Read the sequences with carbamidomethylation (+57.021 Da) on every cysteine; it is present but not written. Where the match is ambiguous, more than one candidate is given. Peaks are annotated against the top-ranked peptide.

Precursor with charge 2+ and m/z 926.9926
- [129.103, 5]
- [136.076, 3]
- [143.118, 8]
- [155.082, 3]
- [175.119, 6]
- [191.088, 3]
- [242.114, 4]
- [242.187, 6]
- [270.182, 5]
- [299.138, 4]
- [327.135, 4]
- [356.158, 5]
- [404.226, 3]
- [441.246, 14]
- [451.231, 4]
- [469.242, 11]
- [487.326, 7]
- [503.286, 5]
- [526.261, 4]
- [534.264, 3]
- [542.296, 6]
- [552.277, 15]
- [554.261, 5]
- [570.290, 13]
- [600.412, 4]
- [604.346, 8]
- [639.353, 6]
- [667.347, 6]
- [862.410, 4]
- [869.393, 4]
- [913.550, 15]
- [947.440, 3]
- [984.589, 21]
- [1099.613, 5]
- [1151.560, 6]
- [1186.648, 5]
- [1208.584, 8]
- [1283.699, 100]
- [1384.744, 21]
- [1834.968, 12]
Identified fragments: 155.082 is b2; 175.119 is y1; 242.114 is b3; 299.138 is b4; 356.158 is b5; 404.226 is y3; 441.246 is a6; 451.231 is b6-H2O; 469.242 is b6; 542.296 is a7; 552.277 is b7-H2O; 570.290 is b7; 604.346 is y5; 667.347 is b8; 913.550 is y8; 984.589 is y9; 1099.613 is y10; 1186.648 is y11; 1283.699 is y12; 1384.744 is y13
Proposed peptides:
* PGSGGLTPSDAPLVTVTQR	0.99
Modifications: none
Chemical formula: C79H133N23O28
Calculated mass: 1851.9690 Da
Matched intensity: 72%
Protein match: Linear gramicidin synthase subunit B (lgrB7, A0ABY3Z138)
Protein positions: 3055-3073
Protein's organism: Streptomyces rimosus
Residues whose order the peaks leave open: P1-G2, P12-V14, T15-V16, T17-Q18

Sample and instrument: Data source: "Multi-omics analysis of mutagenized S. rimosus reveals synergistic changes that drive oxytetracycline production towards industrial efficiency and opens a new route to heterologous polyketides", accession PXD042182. The sample was sourced from Streptomyces rimosus subsp. rimosus. Multi-omics comparison of wild-type Streptomyces rimosus with a classical-mutagenesis oxytetracycline hyperproducer, and a derivative in which the oxytetracycline cluster was deleted, grown in mannitol minimal medium. Label-free proteomes were taken during the oxytetracycline production phase (24 h) in biological triplicates. The runs here are MaxQuant peak-list partitions that each contain spectra from all samples. Sample details: material: cells. The digesting enzyme was trypsin. Which instrument? Q Exactive HF. Where isotope peaks gave a fragment's charge, it was converted to its singly charged m/z.